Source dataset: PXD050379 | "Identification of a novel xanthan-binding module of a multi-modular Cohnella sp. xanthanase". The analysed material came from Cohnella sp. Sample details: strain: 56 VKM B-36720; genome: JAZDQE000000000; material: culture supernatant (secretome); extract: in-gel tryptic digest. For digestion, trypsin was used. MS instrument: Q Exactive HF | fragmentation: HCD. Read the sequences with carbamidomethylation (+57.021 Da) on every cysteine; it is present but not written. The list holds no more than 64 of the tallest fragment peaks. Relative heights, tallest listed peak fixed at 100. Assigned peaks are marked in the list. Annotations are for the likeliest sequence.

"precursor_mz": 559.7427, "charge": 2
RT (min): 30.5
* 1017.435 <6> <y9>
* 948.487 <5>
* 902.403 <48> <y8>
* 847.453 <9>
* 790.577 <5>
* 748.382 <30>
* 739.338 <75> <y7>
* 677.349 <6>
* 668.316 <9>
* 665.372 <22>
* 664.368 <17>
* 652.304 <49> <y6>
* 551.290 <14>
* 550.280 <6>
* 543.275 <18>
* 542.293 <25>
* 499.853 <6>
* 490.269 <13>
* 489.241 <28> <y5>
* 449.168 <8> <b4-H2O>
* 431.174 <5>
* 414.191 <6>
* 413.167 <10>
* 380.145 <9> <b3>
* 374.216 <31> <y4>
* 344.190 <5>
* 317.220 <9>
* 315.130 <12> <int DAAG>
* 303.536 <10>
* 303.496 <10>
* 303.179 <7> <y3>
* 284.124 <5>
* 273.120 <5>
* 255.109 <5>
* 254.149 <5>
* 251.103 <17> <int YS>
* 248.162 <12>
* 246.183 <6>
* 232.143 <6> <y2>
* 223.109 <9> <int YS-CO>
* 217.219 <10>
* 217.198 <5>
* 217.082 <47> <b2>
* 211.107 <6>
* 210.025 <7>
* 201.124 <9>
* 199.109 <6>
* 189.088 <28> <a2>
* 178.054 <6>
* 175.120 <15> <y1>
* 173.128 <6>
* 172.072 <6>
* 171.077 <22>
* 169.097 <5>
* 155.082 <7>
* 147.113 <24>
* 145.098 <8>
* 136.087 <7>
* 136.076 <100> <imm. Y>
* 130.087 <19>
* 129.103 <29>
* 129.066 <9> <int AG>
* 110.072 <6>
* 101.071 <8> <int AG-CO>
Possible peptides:
1) TDYSYDAAGR [99%]
Mass error: +2.9 ppm
Backbone bonds with an ion: 9 of 9
Source protein: RHS repeat-associated core domain-containing protein (KB449_32005, A0ABT6TRX3)
Order not shown by the fragments: none